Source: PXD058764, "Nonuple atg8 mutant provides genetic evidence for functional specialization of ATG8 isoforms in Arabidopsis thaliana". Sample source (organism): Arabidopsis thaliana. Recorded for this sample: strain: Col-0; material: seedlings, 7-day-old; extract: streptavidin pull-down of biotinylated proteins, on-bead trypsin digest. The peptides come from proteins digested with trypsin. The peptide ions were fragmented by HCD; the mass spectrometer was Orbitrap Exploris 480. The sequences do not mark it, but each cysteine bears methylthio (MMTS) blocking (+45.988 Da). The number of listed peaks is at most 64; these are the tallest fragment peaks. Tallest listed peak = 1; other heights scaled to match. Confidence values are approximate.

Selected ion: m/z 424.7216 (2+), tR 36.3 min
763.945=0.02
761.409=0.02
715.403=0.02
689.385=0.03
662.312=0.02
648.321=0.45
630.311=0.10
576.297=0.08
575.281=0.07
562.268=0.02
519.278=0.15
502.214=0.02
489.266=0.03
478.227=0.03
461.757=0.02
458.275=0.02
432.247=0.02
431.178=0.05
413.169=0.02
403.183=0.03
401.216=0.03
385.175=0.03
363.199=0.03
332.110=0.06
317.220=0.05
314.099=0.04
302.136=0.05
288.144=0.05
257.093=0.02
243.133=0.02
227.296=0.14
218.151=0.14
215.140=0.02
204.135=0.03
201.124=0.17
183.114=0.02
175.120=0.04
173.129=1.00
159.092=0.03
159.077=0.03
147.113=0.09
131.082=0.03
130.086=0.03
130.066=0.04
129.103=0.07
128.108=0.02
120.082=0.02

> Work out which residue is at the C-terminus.
The residue is lysine (K).

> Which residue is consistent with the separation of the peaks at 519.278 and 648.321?
The residue matching the gap of 129.043 is glutamate (E), residue mass 129.043.

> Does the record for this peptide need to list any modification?
No, there is none to report.

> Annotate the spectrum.
y1-H2O at 129.103; y1-NH3 at 130.086; y1 at 147.113; a2 at 173.129; b2-H2O at 183.114; b2 at 201.124; int(LE-CO) at 215.140; y2 at 218.151; int(LE) at 243.133; int(SDV) at 302.136; int(ESD-H2O) at 314.099; y3 at 317.220; int(ESD) at 332.110; int(ESDV) at 431.178; y4 at 432.247; y5 at 519.278; y6-H2O at 630.311; y6 at 648.321; y7 at 761.409

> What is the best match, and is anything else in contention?
SLESDVAK
Conf.: 99%

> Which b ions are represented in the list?
b2.

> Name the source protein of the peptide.
Peroxisomal and mitochondrial division factor 2 (PMD2, Q9SHJ6), residues 215 to 222 (other genes whose proteins hold it: 3).

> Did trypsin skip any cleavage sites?
Zero missed sites.

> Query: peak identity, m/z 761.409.
At m/z 761.409: y7, corresponding to the last 7 residues (LESDVAK), charge 1+.